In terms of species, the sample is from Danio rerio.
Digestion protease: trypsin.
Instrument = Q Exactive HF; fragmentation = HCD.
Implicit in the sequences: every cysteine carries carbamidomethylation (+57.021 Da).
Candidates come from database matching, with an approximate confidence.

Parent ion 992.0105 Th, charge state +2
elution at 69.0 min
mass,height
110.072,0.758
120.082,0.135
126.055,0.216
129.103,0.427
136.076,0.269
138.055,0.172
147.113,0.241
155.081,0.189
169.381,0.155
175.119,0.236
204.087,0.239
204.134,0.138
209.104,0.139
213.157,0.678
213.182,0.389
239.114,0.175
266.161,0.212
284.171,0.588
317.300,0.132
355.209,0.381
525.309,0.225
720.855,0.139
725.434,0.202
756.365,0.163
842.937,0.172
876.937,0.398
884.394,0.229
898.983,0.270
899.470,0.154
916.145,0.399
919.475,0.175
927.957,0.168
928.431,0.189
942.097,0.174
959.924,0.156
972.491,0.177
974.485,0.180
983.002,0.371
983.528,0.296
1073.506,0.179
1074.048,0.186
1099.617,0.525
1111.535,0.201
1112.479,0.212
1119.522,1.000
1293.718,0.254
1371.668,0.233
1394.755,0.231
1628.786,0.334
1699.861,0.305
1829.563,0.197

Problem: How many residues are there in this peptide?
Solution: Length: 20 residues.

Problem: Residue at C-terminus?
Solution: Residue: lysine (K).

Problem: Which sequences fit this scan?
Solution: ADLTGMTGHGGLFLSAVAHK (99%)

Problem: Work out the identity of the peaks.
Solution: 147.113 is y1+ +K, 284.171 is y2+ +H, 355.209 is y3+ +A, 525.309 is y5+ +AV, 725.434 is y7+ +LS, 1099.617 is y11+, 1293.718 is y13+ +GH, 1394.755 is y14+ +T, 898.983 is y18++, 884.394 is b9+, 1111.535 is b12+ +GGL, 1371.668 is b14+ +FL, 1628.786 is b17+ +SAV, 1699.861 is b18+ +A, 129.103 is y1-H2O+, 266.161 is y2-H2O+, 720.855 is b15-H2O++, 756.365 is b16-H2O++, 983.002 is precursor-H2O++, 209.104 is internal AH, 110.072 is imm H, 120.082 is imm F